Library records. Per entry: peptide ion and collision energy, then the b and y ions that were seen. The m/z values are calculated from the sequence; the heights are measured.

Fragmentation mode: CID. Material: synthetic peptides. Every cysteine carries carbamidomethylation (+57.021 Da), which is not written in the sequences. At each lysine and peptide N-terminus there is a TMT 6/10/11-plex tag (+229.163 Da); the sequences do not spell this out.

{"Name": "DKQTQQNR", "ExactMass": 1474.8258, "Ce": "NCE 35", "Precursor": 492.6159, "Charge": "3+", "mzs": [651.364, 566.325, 530.314, 594.343, 345.197, 415.760, 466.284, 351.731, 175.119, 417.220, 545.279, 646.327, 774.385, 273.143, 289.162, 323.667, 387.696, 702.455], "intensities": [100, 77, 45, 36, 30, 23, 23, 14, 13, 7, 7, 7, 6, 4, 3, 3, 1, 1], "assignment": ["b(7)(2+)", "y(7)(2+)", "b(5)(2+)", "b(6)(2+)", "b(1)", "b(3)(2+)", "b(4)(2+)", "b(2)(2+)", "y(1)", "y(3)", "y(4)", "y(5)", "y(6)", "y(4)(2+)", "y(2)", "y(5)(2+)", "y(6)(2+)", "b(2)"]}

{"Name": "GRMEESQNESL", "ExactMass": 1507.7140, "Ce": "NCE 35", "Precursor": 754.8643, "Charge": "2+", "mzs": [645.801, 689.317, 581.280, 832.418, 703.376, 524.258, 1047.509, 416.713, 1161.552, 443.293, 460.229, 1290.595, 574.333, 590.278, 677.310, 919.451, 462.219, 1222.537], "intensities": [100, 60, 30, 12, 9, 8, 6, 4, 4, 3, 3, 3, 2, 2, 2, 2, 1, 1], "assignment": ["b(9)(2+)", "b(10)(2+)", "b(8)(2+)", "b(5)", "b(4)", "b(7)(2+)", "b(7)", "b(5)(2+)", "b(8)", "b(2)", "b(6)(2+)", "b(9)", "b(3)", "y(5)", "y(6)", "b(6)", "y(4)", "y(10)"]}

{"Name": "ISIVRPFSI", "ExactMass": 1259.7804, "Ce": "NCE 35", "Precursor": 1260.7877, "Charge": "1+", "mzs": [798.540, 642.439, 1129.693, 543.370, 430.286, 1042.661, 718.425, 918.541, 831.509, 619.356, 463.255], "intensities": [100, 68, 58, 51, 28, 14, 10, 10, 9, 4, 3], "assignment": ["b(5)", "b(4)", "b(8)", "b(3)", "b(2)", "b(7)", "y(6)", "y(8)", "y(7)", "y(5)", "y(4)"]}

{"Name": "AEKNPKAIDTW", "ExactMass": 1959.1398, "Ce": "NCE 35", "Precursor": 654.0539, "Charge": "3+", "mzs": [901.551, 451.279, 828.008, 678.434, 713.953, 765.956, 770.495, 394.258, 430.250, 878.532, 1059.604], "intensities": [100, 31, 31, 15, 15, 15, 15, 8, 8, 8, 8], "assignment": ["b(4)", "b(4)(2+)", "b(9)(2+)", "b(6)(2+)", "b(7)(2+)", "y(9)(2+)", "b(8)(2+)", "b(3)(2+)", "b(2)", "b(10)(2+)", "y(7)"]}